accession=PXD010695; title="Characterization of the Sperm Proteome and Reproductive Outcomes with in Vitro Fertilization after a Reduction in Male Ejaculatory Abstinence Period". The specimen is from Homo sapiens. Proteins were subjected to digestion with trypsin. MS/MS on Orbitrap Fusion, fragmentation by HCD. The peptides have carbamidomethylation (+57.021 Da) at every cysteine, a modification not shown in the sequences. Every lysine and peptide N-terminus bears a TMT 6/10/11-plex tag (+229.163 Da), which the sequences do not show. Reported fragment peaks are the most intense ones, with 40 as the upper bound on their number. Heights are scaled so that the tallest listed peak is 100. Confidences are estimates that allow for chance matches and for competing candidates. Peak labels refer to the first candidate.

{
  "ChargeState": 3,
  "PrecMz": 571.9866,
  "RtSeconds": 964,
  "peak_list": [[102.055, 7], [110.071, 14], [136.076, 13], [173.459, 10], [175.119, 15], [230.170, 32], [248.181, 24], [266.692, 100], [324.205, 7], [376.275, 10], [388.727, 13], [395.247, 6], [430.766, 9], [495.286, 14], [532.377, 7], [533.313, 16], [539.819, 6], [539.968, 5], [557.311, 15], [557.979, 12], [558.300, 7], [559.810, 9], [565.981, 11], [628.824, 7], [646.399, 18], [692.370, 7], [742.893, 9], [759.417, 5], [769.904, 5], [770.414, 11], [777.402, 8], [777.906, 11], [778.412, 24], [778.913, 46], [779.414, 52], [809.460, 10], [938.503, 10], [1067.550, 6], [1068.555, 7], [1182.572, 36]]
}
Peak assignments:
* 102.055 = immonium E
* 136.076 = immonium Y
* 175.119 = y1
* 230.170 = intact tag
* 266.692 = y2 2+
* 324.205 = y3 2+
* 388.727 = y4 2+
* 532.377 = y2
* 533.313 = b3
* 565.981 = precursor-H2O 3+
* 646.399 = b4
* 692.370 = y9 2+
* 759.417 = y4-NH3
* 770.414 = b9 2+
* 809.460 = b5
* 938.503 = b6
* 1067.550 = b7
* 1068.555 = y6
* 1182.572 = b8
Shortlist: {"TTTIYEEDKR": "99%"}
Modified residues: only the fixed ones | Molecular formula: C69[13C]8H126N16[15N]2O25 | Share of listed intensity explained: 52% | Cleavages seen: 8 of 9 | From protein: Kinesin-like protein KIF23 (KIF23, Q02241) | Organism: Homo sapiens | Precursor neutral mass: 1712.938 Da | Order not fixed by the main ion series: none